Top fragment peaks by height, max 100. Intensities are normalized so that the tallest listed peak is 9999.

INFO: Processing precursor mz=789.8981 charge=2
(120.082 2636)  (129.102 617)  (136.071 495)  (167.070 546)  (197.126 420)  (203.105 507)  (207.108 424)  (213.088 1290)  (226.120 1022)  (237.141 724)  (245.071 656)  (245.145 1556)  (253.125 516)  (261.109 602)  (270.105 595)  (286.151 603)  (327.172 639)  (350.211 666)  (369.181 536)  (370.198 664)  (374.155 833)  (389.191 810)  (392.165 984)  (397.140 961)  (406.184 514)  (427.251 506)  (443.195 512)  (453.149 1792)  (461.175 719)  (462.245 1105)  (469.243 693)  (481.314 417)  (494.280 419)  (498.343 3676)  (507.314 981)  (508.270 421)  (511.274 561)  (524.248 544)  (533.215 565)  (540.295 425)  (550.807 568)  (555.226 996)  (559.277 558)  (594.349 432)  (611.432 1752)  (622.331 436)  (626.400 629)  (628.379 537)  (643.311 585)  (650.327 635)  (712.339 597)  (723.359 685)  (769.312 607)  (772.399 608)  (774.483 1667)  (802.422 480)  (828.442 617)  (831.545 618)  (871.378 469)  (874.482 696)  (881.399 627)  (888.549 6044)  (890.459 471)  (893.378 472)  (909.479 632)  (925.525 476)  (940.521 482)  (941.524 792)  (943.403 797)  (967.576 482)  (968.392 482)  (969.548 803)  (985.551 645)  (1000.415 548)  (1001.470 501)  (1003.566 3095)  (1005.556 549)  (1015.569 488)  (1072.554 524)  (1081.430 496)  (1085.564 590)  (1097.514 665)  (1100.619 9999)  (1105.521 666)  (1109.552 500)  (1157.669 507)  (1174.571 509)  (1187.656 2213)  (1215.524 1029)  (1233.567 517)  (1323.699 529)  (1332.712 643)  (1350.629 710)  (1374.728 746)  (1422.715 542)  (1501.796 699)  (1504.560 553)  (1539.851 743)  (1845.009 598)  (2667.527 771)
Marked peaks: 498.34 [y4], 611.43 [y5 +I], 774.48 [y6 +Y], 831.55 [y7 +G], 888.55 [y8 +G], 1003.57 [y9 +D], 1100.62 [y10 +P], 550.81 [y10²⁺], 1187.66 [y11 +S], 594.35 [y11²⁺], 245.07 [b2 +ED], 968.39 [b9], 1081.43 [b10 +I], 481.31 [y4-NH3], 985.55 [y9-H2O], 461.18 [b4-H2O], 120.08 [imm F]
Candidate: EDFSPDGGYIPRIL 0.99
Formula: C72H107N17O23 | Backbone bonds with an ion: 9 of 13 | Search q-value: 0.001 | Source protein: Thioredoxin domain-containing protein 12 (TXNDC12, O95881) | Location: 103-116 | Protein's organism: Homo sapiens

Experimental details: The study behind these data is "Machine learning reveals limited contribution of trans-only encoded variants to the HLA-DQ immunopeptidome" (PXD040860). Species: Homo sapiens. Recorded for this sample: run type: fraction series; strain: IHW09043; material: HLA-homozygous B lymphoblastoid cells; medium: RPMI with 15% fetal bovine serum and sodium pyruvate; extract: HLA-DQ-bound peptides (SPVL3 antibody affinity eluate); fraction: RP-HPLC fraction 24. The analysis was done without digesting the sample with a protease. MS instrument: TripleTOF 5600.